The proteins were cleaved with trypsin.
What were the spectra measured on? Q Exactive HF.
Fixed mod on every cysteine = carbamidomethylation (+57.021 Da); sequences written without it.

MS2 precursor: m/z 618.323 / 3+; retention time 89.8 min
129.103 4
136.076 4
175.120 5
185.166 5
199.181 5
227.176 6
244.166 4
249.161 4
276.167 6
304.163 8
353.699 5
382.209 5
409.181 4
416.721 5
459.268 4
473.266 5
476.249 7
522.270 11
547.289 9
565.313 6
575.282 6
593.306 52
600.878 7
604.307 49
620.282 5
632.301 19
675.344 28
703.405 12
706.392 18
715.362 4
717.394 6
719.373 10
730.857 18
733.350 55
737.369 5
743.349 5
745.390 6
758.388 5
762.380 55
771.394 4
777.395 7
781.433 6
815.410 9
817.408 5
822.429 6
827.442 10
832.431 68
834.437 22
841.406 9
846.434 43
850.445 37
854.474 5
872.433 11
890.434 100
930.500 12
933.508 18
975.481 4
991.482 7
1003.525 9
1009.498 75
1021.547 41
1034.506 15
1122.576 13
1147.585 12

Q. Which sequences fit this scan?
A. HEAALALGSLGASAGAAETR
Estimated confidence: confident
Also possible: none in contention

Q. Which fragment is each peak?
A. 175.12 = y(1) | 276.17 = y(2) | 476.25 = y(4) | 547.29 = y(5) | 604.31 = y(6) | 675.34 = y(7) | 762.38 = y(8) | 890.43 = y(10) | 1003.53 = y(11) | 1147.59 = y(13) | 409.18 = b(4) | 522.27 = b(5) | 593.31 = b(6) | 706.39 = b(7) | 353.70 = b(7)^2+ | 382.21 = b(8)^2+ | 850.45 = b(9) | 815.41 = y(9)-18 | 872.43 = y(10)-18 | 832.43 = b(9)-18 | 416.72 = b(9)-18^2+ | 473.27 = b(10)-18^2+ | 565.31 = a(6)

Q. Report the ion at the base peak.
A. The annotation at m/z 890.434 is y(10), which stands for the last 10 residues (GASAGAAETR), charge 1+.

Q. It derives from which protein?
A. HEAT repeat-containing protein (TGVEG_290340, A0A125YSE0, Toxoplasma gondii), residues 374 to 393; it is shared, with other genes numbering 1.

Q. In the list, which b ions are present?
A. b4, b5, b6, b7, b8 and b9.

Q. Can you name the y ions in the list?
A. y1, y2, y4, y5, y6, y7, y8, y10, y11 and y13.